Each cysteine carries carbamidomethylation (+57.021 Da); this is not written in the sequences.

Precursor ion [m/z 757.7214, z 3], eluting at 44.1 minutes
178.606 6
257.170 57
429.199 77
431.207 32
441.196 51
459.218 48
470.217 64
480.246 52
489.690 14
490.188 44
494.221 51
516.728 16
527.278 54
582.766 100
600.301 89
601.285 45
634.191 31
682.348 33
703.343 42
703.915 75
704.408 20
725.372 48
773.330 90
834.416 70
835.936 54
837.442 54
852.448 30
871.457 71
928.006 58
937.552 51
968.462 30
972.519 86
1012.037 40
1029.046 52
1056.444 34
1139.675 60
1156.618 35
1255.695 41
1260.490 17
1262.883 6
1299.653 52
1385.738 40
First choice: TDAEIAQSAEVALSELRDPQK
Posterior probability: 0.90
Alternatives: n/a
Calculated monoisotopic mass: 2270.1390 Da | Precursor error: +1.5 ppm | Bond coverage: 6 of 20 | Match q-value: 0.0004 | Measured neutral mass: 2270.142 Da | Order not fixed by the main ion series: T1-E4, Q7-E10, A12-L13, S14-K21
Explained peaks:
178.606 6 ?
257.170 57 ?
429.199 77 internal DAEI
431.207 32 ?
441.196 51 ?
459.218 48 ?
470.217 64 y4-17
480.246 52 ?
489.690 14 ?
490.188 44 ?
494.221 51 ?
516.728 16 ?
527.278 54 ?
582.766 100 ?
600.301 89 ?
601.285 45 b6
634.191 31 ?
682.348 33 ?
703.343 42 ?
703.915 75 ?
704.408 20 ?
725.372 48 ?
773.330 90 ?
834.416 70 ?
835.936 54 y15^2
837.442 54 ?
852.448 30 ?
871.457 71 y16^2
928.006 58 y17^2
937.552 51 ?
968.462 30 ?
972.519 86 y8
1012.037 40 ?
1029.046 52 ?
1056.444 34 ?
1139.675 60 ?
1156.618 35 y10
1255.695 41 y11
1260.490 17 ?
1262.883 6 ?
1299.653 52 b13
1385.738 40 ?

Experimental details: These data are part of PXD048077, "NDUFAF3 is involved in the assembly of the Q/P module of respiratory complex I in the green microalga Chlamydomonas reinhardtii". Sample from Chlamydomonas reinhardtii. Proteins were proteolysed with trypsin. The peptides were measured on Q Exactive.